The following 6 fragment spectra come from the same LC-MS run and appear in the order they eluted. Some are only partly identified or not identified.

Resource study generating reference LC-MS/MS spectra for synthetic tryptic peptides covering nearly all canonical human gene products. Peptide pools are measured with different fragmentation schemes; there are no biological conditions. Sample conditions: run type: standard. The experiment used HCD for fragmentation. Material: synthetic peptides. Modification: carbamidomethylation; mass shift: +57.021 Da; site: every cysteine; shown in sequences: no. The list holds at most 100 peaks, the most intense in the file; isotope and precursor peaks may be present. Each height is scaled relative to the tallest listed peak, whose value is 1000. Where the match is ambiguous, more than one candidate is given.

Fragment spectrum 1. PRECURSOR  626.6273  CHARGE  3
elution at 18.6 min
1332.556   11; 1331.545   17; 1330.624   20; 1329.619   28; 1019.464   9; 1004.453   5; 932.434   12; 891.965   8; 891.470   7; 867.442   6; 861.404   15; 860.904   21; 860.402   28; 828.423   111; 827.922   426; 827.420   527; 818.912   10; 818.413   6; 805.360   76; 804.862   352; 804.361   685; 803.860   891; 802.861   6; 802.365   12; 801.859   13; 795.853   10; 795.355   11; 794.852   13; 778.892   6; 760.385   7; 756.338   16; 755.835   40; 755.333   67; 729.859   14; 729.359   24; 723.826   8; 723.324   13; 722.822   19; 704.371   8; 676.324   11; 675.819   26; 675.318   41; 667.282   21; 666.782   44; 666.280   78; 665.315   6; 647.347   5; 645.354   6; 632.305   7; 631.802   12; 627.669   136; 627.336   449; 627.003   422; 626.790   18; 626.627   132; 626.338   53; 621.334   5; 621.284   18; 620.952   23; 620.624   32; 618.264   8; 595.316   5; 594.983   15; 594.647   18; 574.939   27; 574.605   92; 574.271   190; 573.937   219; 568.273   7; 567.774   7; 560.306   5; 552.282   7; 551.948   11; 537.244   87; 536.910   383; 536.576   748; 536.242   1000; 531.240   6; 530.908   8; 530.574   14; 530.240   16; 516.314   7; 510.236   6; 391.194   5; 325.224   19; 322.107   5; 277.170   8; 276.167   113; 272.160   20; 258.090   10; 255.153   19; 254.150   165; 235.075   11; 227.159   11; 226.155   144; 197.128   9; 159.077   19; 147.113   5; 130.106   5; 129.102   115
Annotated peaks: b2+ 159.08 | b3-H2O+ 254.15 | b3-H2O+ isotope 255.15 | b3+ 272.16 | y2+ 276.17 | y2+ isotope 277.17 | y3+ 391.19 | y15+++ 536.24 | y15+++ isotope 536.58 | y15+++ 2nd isotope 536.91 | y15+++ 3rd isotope 537.24 | y11++ 567.77 | y11++ isotope 568.27 | y16+++ 573.94 | y16+++ isotope 574.27 | y16+++ 2nd isotope 574.61 | y16+++ 3rd isotope 574.94 | parent-H2O+++ 620.62 | parent-H2O+++ isotope 620.95 | parent-H2O+++ 2nd isotope 621.28 | parent+++ 626.63 | y12++ 631.80 | y12++ isotope 632.31 | y6+ 647.35 | y13++ 675.32 | y13++ isotope 675.82 | y13++ 2nd isotope 676.32 | y7+ 704.37 | y14++ 755.33 | y14++ isotope 755.84 | y14++ 2nd isotope 756.34 | y15-H2O++ 794.85 | y15-H2O++ isotope 795.36 | y15-H2O++ 2nd isotope 795.85 | b16++ 801.86 | b16++ isotope 802.37 | b16++ 2nd isotope 802.86 | y15++ 803.86 | y15++ isotope 804.36 | y15++ 2nd isotope 804.86 | y15++ 3rd isotope 805.36 | y16++ 860.40 | y16++ isotope 860.90 | y16++ 2nd isotope 861.40
Match: ASLPCSQEEATGGAKDTR
Estimated confidence: fairly confident, 90%
Close rivals: none in contention
Calculated mass: 1876.8585 Da
Share of listed intensity explained: 65%
Bonds covered: 10 of 17

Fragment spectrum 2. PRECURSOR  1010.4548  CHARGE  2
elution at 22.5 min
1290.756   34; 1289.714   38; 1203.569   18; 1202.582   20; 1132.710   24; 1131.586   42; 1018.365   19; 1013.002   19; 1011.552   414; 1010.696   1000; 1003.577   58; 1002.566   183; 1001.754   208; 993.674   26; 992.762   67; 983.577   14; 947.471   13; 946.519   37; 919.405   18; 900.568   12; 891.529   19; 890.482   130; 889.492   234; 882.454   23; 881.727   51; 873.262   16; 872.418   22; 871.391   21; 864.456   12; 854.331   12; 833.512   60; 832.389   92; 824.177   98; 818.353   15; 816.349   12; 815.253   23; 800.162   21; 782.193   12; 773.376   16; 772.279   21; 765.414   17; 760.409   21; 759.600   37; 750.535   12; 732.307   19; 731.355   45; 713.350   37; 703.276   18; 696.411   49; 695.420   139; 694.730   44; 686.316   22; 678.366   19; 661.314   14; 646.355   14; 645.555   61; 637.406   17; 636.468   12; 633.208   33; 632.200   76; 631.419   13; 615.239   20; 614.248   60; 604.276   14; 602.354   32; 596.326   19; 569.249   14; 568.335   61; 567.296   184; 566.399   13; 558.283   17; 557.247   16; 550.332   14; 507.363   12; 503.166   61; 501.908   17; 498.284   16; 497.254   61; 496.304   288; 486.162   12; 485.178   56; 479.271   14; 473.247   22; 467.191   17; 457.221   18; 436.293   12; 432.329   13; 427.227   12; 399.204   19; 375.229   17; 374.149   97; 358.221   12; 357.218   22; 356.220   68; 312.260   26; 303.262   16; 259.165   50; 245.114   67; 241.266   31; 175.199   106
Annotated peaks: y3+ 399.20 | b4+ 503.17 | y5+ 567.30 | b5+ 632.20 | b5+ isotope 633.21 | y8-NH3+ 872.42 | b9+ 1018.37 | y10+ 1131.59 | y11+ 1202.58
Match: EEDEEVSAELGHQAPSHR
Estimated confidence: fairly confident, 90%
Close rivals: none in contention
Calculated mass: 2018.8930 Da
Share of listed intensity explained: 9%
Bonds covered: 7 of 17

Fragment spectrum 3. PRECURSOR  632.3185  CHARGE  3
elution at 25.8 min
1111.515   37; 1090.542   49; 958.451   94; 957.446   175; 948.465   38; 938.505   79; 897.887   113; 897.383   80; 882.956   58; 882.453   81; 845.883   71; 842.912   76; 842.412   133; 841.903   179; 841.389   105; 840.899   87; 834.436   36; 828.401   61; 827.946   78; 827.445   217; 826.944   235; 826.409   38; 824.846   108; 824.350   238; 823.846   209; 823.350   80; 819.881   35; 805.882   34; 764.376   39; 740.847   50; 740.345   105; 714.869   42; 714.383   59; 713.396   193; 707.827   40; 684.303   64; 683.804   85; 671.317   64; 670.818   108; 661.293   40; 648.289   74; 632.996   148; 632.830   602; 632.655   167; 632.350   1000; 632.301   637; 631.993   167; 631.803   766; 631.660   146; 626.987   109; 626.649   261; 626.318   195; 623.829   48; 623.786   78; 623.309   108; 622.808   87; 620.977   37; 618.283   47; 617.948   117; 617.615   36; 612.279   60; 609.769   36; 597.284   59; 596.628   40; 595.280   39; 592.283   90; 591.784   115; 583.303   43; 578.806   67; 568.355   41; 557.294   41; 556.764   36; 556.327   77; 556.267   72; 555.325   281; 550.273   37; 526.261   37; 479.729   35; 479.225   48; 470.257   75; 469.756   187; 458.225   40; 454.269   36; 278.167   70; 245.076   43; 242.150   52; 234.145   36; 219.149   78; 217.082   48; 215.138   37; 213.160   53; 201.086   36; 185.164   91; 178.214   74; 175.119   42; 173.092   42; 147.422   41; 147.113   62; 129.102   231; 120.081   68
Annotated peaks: y1+ 175.12 | y5++ 278.17 | y10++ 469.76 | y10++ isotope 470.26 | b8++ 479.23 | b8++ isotope 479.73 | y5+ 555.33 | b10++ 556.27 | y5+ isotope 556.33 | b10++ isotope 556.76 | b11++ 591.78 | b11++ isotope 592.28 | parent-H2O+++ 626.32 | parent-NH3+++ 626.65 | parent-NH3+++ isotope 626.99 | b13++ 670.82 | b13++ isotope 671.32 | y7+ 713.40 | y17++ 882.45 | y17++ isotope 882.96 | y10+ 938.51 | b8+ 957.45 | b8+ isotope 958.45 | b10+ 1111.52
Match: MPSRQLEDPGAGTPSPVR
Estimated confidence: fairly confident, 90%
Close rivals: none in contention
Calculated mass: 1893.9367 Da
Share of listed intensity explained: 23%
Bonds covered: 6 of 17

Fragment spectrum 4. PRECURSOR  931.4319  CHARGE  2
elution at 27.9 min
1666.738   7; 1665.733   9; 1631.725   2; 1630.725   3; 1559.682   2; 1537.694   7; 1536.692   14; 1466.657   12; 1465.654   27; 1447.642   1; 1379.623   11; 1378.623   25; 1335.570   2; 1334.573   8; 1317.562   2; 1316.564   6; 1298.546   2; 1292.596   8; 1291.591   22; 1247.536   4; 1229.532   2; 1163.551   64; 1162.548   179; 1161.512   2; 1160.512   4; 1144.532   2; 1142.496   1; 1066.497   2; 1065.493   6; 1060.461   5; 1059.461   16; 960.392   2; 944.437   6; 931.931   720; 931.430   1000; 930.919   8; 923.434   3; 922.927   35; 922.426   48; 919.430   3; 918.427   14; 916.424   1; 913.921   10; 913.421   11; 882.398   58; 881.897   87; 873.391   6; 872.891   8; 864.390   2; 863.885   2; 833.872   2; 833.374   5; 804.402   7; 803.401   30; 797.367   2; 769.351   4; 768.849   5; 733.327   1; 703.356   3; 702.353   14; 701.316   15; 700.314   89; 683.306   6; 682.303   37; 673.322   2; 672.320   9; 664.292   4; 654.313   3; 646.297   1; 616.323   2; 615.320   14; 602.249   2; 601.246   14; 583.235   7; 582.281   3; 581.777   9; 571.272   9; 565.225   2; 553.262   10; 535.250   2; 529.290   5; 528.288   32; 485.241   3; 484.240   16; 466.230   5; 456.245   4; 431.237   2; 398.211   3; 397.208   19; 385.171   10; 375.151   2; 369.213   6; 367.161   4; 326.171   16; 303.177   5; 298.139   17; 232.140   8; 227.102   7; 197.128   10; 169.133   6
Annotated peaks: a2+ 169.13 | b2+ 197.13 | internal PE 227.10 | y2+ 232.14 | internal PEA 298.14 | y3+ 303.18 | b3+ 326.17 | a4+ 369.21 | internal EASS 375.15 | internal PEAS 385.17 | b4+ 397.21 | b4+ isotope 398.21 | y4+ 431.24 | a5+ 456.25 | b5-H2O+ 466.23 | b5+ 484.24 | b5+ isotope 485.24 | y5+ 528.29 | y5+ isotope 529.29 | b6-H2O+ 553.26 | b6+ 571.27 | y11++ 581.78 | y11++ isotope 582.28 | internal PEASSE 601.25 | internal PEASSE isotope 602.25 | y6+ 615.32 | y6+ isotope 616.32 | y12++ 646.30 | a7+ 672.32 | a7+ isotope 673.32 | b7-H2O+ 682.30 | b7-H2O+ isotope 683.31 | b7+ 700.31 | b7+ isotope 701.32 | y7+ 702.35 | y7+ isotope 703.36 | y14++ 733.33 | y15++ 768.85 | y15++ isotope 769.35 | b8+ 797.37 | y8+ 803.40 | y8+ isotope 804.40 | y16++ 833.37 | y16++ isotope 833.87 | y17-H2O++ 872.89 | y17-H2O++ isotope 873.39 | y17++ 881.90 | y17++ isotope 882.40 | y9+ 918.43 | y9+ isotope 919.43 | parent-H2O++ 922.43 | parent-H2O++ isotope 922.93 | parent-H2O++ 2nd isotope 923.43 | parent++ 931.43 | parent++ isotope 931.93 | b9+ 944.44 | b10+ 1059.46 | b10+ isotope 1060.46 | y10+ 1065.49 | y10+ isotope 1066.50 | b11-H2O+ 1142.50 | y11-H2O+ 1144.53 | b11+ 1160.51 | b11+ isotope 1161.51 | y11+ 1162.55 | y11+ isotope 1163.55 | b12-H2O+ 1229.53 | b12+ 1247.54 | y12+ 1291.59 | y12+ isotope 1292.60 | b13-H2O+ 1316.56 | b13-H2O+ isotope 1317.56 | b13+ 1334.57 | b13+ isotope 1335.57 | y13+ 1378.62 | y13+ isotope 1379.62 | y14-H2O+ 1447.64 | y14+ 1465.65 | y14+ isotope 1466.66 | y15+ 1536.69 | y15+ isotope 1537.69 | b15+ 1559.68 | b16+ 1630.73 | b16+ isotope 1631.73 | y16+ 1665.73 | y16+ isotope 1666.74
Match: VPEASSEPFDTSSPQAGR
Estimated confidence: confident, 99%
Close rivals: none in contention
Calculated mass: 1860.8490 Da
Share of listed intensity explained: 98%
Bonds covered: 16 of 17

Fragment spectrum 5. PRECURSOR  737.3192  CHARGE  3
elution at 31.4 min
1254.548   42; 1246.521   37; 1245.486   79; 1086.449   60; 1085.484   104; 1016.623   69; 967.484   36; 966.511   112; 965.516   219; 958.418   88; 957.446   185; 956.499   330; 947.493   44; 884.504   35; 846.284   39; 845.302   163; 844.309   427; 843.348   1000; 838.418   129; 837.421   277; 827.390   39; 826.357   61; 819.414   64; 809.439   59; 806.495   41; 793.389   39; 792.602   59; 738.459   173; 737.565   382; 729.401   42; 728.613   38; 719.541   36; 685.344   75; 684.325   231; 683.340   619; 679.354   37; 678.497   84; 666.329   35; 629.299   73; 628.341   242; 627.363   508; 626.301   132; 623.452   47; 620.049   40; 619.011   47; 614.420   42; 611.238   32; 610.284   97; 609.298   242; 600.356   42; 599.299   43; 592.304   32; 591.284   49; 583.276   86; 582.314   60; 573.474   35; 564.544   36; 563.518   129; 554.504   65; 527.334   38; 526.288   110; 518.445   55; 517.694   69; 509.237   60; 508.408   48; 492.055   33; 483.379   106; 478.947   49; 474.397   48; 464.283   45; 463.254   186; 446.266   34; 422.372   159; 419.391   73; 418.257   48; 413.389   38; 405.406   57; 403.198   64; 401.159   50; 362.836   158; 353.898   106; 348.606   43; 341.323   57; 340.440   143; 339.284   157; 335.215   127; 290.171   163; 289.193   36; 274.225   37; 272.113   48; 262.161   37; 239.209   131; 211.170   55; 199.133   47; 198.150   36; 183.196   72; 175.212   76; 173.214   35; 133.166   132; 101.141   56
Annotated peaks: b12++ 684.33 | b8-H2O+ 819.41 | b8+ 837.42 | b8+ isotope 838.42 | y9+ 1245.49 | b11+ 1254.55
Match: THTGETPLQCEICGYQCR
Estimated confidence: tentative, 60%
Close rivals: none in contention

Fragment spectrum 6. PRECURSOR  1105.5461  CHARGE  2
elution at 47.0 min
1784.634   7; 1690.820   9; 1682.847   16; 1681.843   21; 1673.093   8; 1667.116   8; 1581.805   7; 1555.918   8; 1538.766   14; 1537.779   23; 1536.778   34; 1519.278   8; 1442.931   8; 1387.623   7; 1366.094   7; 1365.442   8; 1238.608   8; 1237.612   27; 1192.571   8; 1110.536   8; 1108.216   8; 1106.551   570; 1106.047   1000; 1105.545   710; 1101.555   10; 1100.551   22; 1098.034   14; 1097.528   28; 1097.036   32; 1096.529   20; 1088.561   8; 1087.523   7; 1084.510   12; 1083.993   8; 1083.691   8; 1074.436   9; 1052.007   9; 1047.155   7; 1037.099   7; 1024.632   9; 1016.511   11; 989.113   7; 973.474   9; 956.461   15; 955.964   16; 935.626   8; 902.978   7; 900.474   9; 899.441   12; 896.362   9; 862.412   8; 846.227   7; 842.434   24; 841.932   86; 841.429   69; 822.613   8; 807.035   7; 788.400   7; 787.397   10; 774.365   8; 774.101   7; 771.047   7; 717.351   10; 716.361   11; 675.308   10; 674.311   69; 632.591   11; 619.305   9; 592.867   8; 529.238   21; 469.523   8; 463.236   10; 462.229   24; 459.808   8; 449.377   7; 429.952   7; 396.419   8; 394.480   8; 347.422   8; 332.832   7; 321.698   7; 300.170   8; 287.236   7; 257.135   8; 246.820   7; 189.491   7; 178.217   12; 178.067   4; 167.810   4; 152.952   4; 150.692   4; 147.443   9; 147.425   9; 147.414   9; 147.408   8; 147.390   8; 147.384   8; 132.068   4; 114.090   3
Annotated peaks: b2+ 300.17 | y4+ 462.23 | y4+ isotope 463.24 | b4+ 529.24 | y11++ 619.31 | y6+ 674.31 | y6+ isotope 675.31 | y7+ 787.40 | y7+ isotope 788.40 | y15++ 841.43 | y15++ isotope 841.93 | y15++ 2nd isotope 842.43 | y8+ 900.47 | y17++ 955.96 | y17++ isotope 956.46 | b8+ 973.47 | parent-H2O++ 1096.53 | parent-NH3++ 1097.04 | parent-NH3++ isotope 1097.53 | parent-NH3++ 2nd isotope 1098.03 | y10+ 1100.55 | y10+ isotope 1101.56 | parent++ 1105.55 | parent++ isotope 1106.05 | parent++ 2nd isotope 1106.55 | b9+ 1110.54 | y11+ 1237.61 | y11+ isotope 1238.61 | b13+ 1536.78 | b13+ isotope 1537.78 | y15+ 1681.84 | y15+ isotope 1682.85
Match: WLNDPSFIHAELIPDSAER
Estimated confidence: fairly confident, 90%
Close rivals: none in contention
Calculated mass: 2209.0804 Da
Share of listed intensity explained: 85%
Bonds covered: 8 of 18